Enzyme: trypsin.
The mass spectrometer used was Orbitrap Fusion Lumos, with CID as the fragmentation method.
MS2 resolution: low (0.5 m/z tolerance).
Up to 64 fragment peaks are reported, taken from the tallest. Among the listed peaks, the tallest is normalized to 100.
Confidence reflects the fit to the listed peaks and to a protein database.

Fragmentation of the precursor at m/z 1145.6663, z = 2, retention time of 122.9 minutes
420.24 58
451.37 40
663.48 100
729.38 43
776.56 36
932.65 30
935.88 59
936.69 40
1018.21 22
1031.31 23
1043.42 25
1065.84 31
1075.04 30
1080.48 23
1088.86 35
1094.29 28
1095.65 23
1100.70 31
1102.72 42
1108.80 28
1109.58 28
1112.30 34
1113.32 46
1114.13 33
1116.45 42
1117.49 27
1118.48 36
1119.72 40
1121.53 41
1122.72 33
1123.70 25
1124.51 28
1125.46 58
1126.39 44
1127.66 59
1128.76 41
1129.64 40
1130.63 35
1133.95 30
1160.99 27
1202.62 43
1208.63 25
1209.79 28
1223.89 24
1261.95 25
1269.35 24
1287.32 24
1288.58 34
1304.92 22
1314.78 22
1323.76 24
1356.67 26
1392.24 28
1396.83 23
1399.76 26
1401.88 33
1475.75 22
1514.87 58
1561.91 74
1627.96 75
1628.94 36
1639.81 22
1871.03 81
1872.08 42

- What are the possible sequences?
  1. [TMTpro]-DPPDPYVSLLLLPDK[TMTpro] - secure, 99%

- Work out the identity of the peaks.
  y1 = 451.37; y3 = 663.48; y4 = 776.56; y8 = 1202.62; y11 = 1561.91; y14 = 1871.03; b1 = 420.24; b4 = 729.38; b9 = 1288.58; b10 = 1401.88; b11 = 1514.87; b12 = 1627.96; b12 isotope = 1628.94; y14 isotope = 1872.08

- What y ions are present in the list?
  y1, y3, y4, y8, y11 and y14.

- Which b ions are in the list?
  b1, b4, b9, b10, b11 and b12.

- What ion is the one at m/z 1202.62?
  mz=1202.62; ion=y8; description=the last 8 residues (SLLLLPDK), charge 1+

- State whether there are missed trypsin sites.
  No missed sites.